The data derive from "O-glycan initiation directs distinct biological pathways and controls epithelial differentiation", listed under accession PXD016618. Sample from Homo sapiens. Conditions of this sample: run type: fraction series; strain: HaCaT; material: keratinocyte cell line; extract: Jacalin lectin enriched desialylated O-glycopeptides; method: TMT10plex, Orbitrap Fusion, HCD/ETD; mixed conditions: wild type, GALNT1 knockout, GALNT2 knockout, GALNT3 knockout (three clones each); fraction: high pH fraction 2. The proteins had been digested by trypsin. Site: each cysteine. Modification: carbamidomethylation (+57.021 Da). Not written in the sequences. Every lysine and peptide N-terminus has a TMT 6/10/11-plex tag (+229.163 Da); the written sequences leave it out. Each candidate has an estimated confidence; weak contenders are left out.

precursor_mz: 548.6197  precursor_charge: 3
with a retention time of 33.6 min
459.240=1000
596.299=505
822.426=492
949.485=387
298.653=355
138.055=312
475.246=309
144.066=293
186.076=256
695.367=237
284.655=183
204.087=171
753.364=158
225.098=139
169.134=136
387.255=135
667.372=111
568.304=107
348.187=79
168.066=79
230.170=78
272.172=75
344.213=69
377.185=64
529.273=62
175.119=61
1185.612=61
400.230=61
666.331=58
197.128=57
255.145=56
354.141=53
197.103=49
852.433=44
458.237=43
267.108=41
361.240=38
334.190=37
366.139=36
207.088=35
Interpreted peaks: 169.134 [internal-VP-CO] | 175.119 [y1] | 197.103 [internal-SH-CO] | 197.128 [internal-VP] | 207.088 [internal-SH-H2O] | 225.098 [internal-SH] | 230.170 [whole tag] | 255.145 [y2-NH3] | 267.108 [internal-HE] | 272.172 [y2] | 298.653 [b4^2+] | 334.190 [internal-HVP] | 344.213 [b2] | 348.187 [b5^2+] | 354.141 [internal-SHE] | 377.185 [y6^2+] | 400.230 [y3] | 459.240 [b3] | 475.246 [y8^2+] | 529.273 [y4] | 568.304 [a4] | 596.299 [b4] | 666.331 [y5] | 667.372 [a5] | 695.367 [b5] | 753.364 [y6] | 822.426 [precursor^2+] | 852.433 [y7] | 949.485 [y8] | 1185.612 [y10]
Top hit: GGDHVPVSHEQPR
Confidence: near certain
Also possible: n/a
Formula: C67[13C]4H111N22[15N]O22 | Error: -0.4 ppm | Matched intensity: 76% | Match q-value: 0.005 | Protein: Solute carrier family 38 member 10 (SLC38A10, Q9HBR0) | Protein's organism: Homo sapiens | Order not fixed by the main ion series: G1-G2